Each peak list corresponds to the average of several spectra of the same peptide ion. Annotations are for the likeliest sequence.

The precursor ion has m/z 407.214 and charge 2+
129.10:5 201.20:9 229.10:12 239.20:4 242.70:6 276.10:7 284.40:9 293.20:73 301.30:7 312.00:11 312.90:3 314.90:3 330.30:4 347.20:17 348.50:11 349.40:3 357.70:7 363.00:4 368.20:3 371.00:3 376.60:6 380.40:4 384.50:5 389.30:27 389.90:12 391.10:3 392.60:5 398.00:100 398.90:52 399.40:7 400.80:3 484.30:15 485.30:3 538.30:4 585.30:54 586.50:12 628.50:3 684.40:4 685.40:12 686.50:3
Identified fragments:
y2 +TR: 276.10
y3 +A: 347.20
y4 +H: 484.30
y4++: 242.70
y5 +T: 585.30
y5++: 293.20
y6++ +E: 357.70
b2 +VE: 229.10
b5 +THA: 538.30
b3-H2O: 312.00
a2: 201.20
precursor-H2O++: 398.00
y4 isotope: 485.30
Best hit: VETHATR [high]
Share of listed intensity explained: 59%
Bond coverage: 5 of 6

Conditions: The sample under study is from Rattus norvegicus. Fragmentation by CID. The fragment scans are low resolution (about ±0.5 m/z).